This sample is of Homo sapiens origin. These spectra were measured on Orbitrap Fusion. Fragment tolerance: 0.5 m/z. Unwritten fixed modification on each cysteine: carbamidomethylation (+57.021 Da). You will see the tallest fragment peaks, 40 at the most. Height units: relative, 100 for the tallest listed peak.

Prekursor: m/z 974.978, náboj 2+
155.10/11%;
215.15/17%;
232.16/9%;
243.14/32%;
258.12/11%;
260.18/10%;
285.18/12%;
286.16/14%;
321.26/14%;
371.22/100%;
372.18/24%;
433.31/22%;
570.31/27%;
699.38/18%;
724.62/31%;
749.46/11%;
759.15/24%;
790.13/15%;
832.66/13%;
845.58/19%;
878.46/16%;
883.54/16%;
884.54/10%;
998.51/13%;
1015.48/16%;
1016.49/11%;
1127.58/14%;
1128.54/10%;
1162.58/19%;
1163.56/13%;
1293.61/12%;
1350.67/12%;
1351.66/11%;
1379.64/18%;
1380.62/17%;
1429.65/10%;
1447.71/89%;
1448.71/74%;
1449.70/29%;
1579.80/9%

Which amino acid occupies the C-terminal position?
K, that is, lysine.

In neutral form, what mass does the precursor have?
Neutral mass = 2 × (m/z − 1.00728) = 1947.941 Da.

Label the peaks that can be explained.
y1 +K(+8.01) = 155.10 | y2 +M = 286.16 | y3 +F = 433.31 | y4 +H = 570.31 | y5 +E = 699.38 | y7 +AI = 883.54 | y8 +D = 998.51 | y9 +E = 1127.58 | y11 +SK(+8.01) = 1350.67 | y12 +P = 1447.71 | y12++ = 724.62 | y13++ +M = 790.13 | b2 +LE = 243.14 | b3 +Q = 371.22 | b12 = 1379.64 | b13++ +H = 759.15 | b14++ +F = 832.66 | y12-H2O = 1429.65 | a2 = 215.15 | b3 isotope = 372.18 | y7 isotope = 884.54 | y9 isotope = 1128.54 | y11 isotope = 1351.66 | b12 isotope = 1380.62 | y12 isotope = 1448.71

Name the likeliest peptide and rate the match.
1. LEQMPSK(+8.01)EDAIEHFMK(+8.01): confident

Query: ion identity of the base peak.
The peak at m/z 371.22 is b3: the first 3 residues (LEQ), charge 1+.

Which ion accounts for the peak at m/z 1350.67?
Ion y11 is the peak at m/z 1350.67: the last 11 residues (SKEDAIEHFMK), charge 1+.

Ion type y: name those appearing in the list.
y1, y2, y3, y4, y5, y7, y8, y9, y11, y12 and y13.